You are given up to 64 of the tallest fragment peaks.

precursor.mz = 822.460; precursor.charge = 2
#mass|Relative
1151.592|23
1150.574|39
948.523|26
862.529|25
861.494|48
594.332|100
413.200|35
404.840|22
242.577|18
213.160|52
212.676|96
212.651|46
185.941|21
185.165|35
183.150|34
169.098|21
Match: IVAPISDSPK(ac)PPPQR
Match probability: 90%
Molecular formula: C74H122N20O22 | Matched intensity: 56% | Cleavages seen: 5 of 14 | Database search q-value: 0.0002 | Species: Mus musculus | Neutral mass: 1642.905 Da | Residues the ladder does not order: I1-V2, A3-I5, S6-D7, P9-K10, P11-R15
Marked peaks:
int(AP): 169.098
a2: 185.165
b2: 213.160
int(PISD): 413.200
y5: 594.332
y7: 861.494
y8: 948.523
y10: 1150.574

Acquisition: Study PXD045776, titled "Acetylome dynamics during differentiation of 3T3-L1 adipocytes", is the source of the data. Species: Mus musculus. Proteins were proteolysed with trypsin. These spectra were measured on Q Exactive HF.